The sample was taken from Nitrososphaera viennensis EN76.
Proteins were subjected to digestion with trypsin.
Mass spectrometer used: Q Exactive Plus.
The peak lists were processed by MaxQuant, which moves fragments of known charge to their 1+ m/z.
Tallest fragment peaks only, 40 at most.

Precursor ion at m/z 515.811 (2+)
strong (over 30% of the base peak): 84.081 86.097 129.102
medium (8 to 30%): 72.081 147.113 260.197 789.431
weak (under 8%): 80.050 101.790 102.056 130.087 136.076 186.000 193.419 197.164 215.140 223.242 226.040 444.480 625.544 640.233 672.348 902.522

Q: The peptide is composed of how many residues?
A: 9 residues long.

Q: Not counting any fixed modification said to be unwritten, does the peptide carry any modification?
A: No.

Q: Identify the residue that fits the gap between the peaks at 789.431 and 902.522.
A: The peaks are 113.091 apart, matching leucine or isoleucine (L/I) with residue mass 113.084.

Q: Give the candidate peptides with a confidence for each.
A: KITVDDVLK
How sure: 99%

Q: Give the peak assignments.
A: 72.081 [Imm-V]; 84.081 [Imm-K-NH3]; 86.097 [Imm-L/I]; 129.102 [y1-H2O]; 130.087 [y1-NH3]; 147.113 [y1]; 260.197 [y2]; 672.348 [b6]; 789.431 [y7]; 902.522 [y8]

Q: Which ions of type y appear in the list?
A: y1, y2, y7 and y8.

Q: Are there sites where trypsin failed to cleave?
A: Cleavage did not occur after K1; the total is 1.

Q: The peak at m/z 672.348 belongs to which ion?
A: Ion b6 is the peak at m/z 672.348: the first 6 residues (KITVDD), charge 1+.